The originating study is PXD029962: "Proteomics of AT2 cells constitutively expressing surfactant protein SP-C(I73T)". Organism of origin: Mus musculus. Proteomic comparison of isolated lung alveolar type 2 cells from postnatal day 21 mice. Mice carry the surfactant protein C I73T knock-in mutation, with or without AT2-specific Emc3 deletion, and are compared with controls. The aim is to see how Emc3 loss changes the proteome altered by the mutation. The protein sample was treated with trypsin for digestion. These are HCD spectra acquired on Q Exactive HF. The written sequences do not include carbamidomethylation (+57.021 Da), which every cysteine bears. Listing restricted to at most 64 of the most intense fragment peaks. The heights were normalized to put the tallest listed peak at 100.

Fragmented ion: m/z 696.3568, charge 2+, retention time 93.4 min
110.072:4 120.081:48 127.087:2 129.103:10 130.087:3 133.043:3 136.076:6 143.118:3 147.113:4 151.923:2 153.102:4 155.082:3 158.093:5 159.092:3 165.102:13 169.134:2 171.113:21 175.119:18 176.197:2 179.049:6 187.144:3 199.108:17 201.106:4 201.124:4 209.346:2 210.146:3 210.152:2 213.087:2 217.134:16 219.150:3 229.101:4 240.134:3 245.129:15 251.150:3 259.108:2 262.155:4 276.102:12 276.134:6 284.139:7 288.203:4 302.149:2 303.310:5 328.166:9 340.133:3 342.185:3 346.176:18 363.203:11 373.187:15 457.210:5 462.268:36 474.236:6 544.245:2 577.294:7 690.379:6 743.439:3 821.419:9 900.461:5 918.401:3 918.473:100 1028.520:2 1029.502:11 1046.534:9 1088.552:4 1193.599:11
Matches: {"TPFQPMLDSSIR": 0.99}
Modifications: none; Elemental formula: C61H98N16O19S; Error: +5.4 ppm; Matched intensity: 74%; Backbone bonds with an ion: 9 of 11; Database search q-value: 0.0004; Protein: Tensin-1 (Tns1, E9Q0S6); Species: Mus musculus; Measured neutral mass: 1390.699 Da
Ion assignments:
immonium F	120.08
y1-17	158.09
a2	171.11
y1	175.12
b2	199.11
internal-PM-28	201.11
internal-SI	201.12
internal-PF-28	217.13
internal-PM	229.10
internal-PF	245.13
internal-FQ	276.13
y2	288.20
b3-18	328.17
internal-PML	342.19
b3	346.18
internal-PFQ	373.19
b4-17	457.21
y4	462.27
b4	474.24
internal-PMLDS	544.25
y5	577.29
y6	690.38
y7	821.42
y8-18	900.46
y8	918.47
y9-18	1028.52
y9-17	1029.50
y9	1046.53
y10	1193.60